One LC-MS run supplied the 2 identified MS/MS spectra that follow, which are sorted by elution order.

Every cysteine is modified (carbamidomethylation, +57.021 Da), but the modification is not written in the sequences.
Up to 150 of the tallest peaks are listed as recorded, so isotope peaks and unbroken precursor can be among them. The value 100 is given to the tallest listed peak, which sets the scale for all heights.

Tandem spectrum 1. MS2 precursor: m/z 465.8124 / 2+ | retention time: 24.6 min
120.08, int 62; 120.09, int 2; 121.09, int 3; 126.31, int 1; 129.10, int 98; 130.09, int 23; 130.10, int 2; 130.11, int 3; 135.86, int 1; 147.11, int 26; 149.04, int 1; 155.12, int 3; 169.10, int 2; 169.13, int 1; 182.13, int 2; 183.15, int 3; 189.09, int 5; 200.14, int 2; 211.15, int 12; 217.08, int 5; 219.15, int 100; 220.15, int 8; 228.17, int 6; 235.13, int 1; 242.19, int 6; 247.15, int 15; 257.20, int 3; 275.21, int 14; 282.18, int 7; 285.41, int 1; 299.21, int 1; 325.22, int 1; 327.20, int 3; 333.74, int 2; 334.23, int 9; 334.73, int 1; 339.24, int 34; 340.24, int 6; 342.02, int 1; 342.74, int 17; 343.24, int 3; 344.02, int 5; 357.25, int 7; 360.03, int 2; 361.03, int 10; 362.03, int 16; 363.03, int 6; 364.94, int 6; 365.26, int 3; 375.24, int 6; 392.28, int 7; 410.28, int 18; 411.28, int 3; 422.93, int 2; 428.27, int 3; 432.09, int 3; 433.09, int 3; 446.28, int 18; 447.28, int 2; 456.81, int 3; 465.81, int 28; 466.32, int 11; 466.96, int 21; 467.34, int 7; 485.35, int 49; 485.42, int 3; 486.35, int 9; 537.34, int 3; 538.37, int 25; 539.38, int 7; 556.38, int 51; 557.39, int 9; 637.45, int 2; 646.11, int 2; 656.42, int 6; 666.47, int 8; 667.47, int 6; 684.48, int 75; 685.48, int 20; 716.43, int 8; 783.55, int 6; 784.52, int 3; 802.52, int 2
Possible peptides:
1. FVKAPLKK, probability 99%
Organism: Homo sapiens; Order taken from the database: P5-L6
Fragment annotation: a2+ = 219.15; y1-H2O+ = 129.10; y6+ = 684.48; F immonium = 120.08; y5+ = 556.38; y4+ = 485.35; internal PLK = 339.24; parent++ = 465.81; y1+ = 147.11; y1-NH3+ = 130.09; y6+ 13C = 685.48; b4+ = 446.28; internal KAPL = 410.28; y6++ = 342.74; b2+ = 247.15; y2+ = 275.21; internal PL = 211.15; parent++ 13C = 466.32; y6-NH3++ = 334.23; y4+ 13C = 486.35; y5+ 13C = 557.39; a2+ 13C = 220.15; y4-H2O+ = 467.34; y7++ = 392.28; internal APL = 282.18; b6+ = 656.42; b3+ = 375.24; internal PLK 13C = 340.24; y7+ = 783.55; internal VK = 228.17; internal LK = 242.19; b4-H2O+ = 428.27; internal PL-CO = 183.15; y6++ 13C = 343.24; parent-H2O++ = 456.81; y2-H2O+ = 257.20; F immonium 13C = 121.09; y1-H2O+ 13C = 130.11; internal KAPL 13C = 411.28; internal AP = 169.10; internal KA = 200.14; b4+ 13C = 447.28; y6-NH3++ 13C = 334.73; internal VKA = 299.21

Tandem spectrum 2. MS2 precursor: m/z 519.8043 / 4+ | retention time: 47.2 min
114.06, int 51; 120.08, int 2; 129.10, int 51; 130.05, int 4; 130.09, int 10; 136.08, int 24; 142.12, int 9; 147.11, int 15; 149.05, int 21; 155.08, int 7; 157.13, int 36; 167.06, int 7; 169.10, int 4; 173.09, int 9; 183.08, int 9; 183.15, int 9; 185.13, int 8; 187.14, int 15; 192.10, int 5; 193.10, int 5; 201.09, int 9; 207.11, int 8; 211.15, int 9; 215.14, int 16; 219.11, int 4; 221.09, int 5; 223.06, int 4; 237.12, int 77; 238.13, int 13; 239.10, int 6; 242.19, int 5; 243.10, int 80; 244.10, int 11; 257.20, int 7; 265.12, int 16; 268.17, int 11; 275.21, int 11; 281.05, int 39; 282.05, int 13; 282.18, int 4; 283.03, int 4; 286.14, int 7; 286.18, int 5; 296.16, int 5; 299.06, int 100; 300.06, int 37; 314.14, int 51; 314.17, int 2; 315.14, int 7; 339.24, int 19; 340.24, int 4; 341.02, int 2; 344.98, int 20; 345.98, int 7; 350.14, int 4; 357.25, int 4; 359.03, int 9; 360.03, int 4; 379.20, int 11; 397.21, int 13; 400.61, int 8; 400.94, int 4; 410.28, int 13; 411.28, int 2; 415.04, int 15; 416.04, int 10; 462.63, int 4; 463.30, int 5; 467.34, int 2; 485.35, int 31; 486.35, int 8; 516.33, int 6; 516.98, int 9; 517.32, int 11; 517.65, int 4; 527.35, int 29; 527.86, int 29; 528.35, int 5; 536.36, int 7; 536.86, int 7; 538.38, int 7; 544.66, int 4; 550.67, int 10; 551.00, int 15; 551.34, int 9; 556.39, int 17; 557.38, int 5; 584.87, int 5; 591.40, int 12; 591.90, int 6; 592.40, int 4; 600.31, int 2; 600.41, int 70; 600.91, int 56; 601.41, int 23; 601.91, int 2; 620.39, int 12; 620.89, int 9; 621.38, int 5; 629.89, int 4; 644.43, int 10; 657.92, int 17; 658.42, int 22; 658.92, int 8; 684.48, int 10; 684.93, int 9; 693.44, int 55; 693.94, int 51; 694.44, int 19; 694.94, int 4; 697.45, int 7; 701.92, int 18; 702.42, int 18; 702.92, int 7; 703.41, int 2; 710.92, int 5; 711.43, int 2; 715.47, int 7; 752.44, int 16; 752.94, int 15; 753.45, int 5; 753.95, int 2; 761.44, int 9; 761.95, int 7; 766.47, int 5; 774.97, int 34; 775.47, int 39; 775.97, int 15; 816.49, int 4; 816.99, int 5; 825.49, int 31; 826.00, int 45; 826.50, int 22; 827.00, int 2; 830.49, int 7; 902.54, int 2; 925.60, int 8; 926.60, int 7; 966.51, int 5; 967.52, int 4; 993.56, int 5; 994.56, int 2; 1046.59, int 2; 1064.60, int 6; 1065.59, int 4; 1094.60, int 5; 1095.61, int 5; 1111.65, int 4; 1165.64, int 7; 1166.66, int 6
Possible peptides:
1. (ac)-AEAITYADLRFVKAPLKK, probability 99%
Organism: Homo sapiens; Order taken from the database: L9-V12, P15-L16
Fragment annotation: b2+ = 243.10; y10++ = 600.41; y10++ 13C = 600.91; y12++ = 693.44; y1-H2O+ = 129.10; b1+ = 114.06; b3+ = 314.14; y12++ 13C = 693.94; y14++ 13C = 826.00; y13++ 13C = 775.47; y13++ = 774.97; y14++ = 825.49; y4+ = 485.35; Y immonium = 136.08; y10++ 13C2 = 601.41; y11++ 13C = 658.42; y14++ 13C2 = 826.50; y12++ 13C2 = 694.44; internal PLK = 339.24; y5+ = 556.39; y11++ = 657.92; y13++ 13C2 = 775.97; y1+ = 147.11; y14+++ 13C = 551.00; internal KAPL = 410.28; y2+ = 275.21; y13+++ 13C = 517.32; internal AIT-H2O = 268.17; b2+ 13C = 244.10; y1-NH3+ = 130.09; y14+++ = 550.67; y6+ = 684.48; y12-NH3++ = 684.93; y13+++ = 516.98; y14+++ 13C2 = 551.34; y10+++ = 400.61; y4+ 13C = 486.35; y11++ 13C2 = 658.92; b3+ 13C = 315.14; y2-H2O+ = 257.20; a3+ = 286.14; internal LRFV = 516.33; y14-H2O++ 13C = 816.99; internal AIT = 286.18; internal EAI-H2O = 296.16; y13+++ 13C2 = 517.65; internal APL = 282.18; y10+++ 13C = 400.94; y12++ 13C3 = 694.94; internal PLK 13C = 340.24; internal YAD = 350.14; y12+++ = 462.63; y14-H2O++ = 816.49; y4-H2O+ = 467.34; y10++ 13C3 = 601.91; F immonium = 120.08; internal KAPL 13C = 411.28; internal EAI = 314.17; y14++ 13C3 = 827.00

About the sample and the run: The biological source of the sample is Homo sapiens. Proteolysis was carried out with trypsin. Fragmented using HCD.